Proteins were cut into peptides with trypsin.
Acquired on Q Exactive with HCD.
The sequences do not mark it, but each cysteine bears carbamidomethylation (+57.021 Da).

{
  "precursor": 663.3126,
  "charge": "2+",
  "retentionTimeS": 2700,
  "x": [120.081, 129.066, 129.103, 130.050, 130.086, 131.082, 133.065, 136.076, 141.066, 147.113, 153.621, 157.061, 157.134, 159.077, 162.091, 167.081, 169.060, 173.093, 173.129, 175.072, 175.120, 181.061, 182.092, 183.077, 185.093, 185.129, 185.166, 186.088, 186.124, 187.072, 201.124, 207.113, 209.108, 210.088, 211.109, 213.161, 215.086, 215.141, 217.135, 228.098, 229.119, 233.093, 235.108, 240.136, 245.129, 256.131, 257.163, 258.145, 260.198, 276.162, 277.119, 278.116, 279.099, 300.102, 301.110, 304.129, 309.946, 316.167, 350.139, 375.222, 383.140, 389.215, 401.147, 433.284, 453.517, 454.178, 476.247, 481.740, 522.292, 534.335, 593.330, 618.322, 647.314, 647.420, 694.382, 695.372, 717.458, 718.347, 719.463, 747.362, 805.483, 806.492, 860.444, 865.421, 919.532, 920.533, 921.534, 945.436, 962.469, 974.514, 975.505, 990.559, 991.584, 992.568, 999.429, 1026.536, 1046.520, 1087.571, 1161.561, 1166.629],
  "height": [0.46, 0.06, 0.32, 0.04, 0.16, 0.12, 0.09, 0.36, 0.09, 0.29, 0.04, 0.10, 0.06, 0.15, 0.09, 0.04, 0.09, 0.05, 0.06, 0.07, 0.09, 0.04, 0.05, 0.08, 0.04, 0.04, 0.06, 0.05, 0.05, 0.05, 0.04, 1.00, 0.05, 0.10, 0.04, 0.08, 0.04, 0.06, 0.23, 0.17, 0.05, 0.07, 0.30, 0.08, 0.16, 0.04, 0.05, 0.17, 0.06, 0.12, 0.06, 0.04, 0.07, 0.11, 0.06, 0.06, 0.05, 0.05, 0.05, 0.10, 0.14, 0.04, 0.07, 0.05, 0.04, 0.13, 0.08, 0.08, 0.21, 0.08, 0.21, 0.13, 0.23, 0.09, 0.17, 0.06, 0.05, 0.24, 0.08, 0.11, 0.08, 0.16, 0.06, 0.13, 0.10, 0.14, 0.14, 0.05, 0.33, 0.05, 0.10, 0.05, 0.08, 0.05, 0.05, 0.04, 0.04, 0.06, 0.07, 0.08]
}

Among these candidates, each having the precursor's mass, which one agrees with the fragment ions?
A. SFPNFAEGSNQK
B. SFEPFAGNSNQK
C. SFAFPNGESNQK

SFEPFAGNSNQK, listed as B.

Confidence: 99%
Peak assignments: y1 at 147.113 | y3 at 389.215 | y4 at 476.247 | y6 at 647.314 | y7 at 718.347 | y8 at 865.421 | y9 at 962.469 | y9(2+) at 481.740 | b2 at 235.108 | y1-18 at 129.103 | y1-17 at 130.086 | y2-18 at 257.163 | y2-17 at 258.145 | y9-17 at 945.436 | a2 at 207.113 | internal PFA at 316.167 | immonium F at 120.081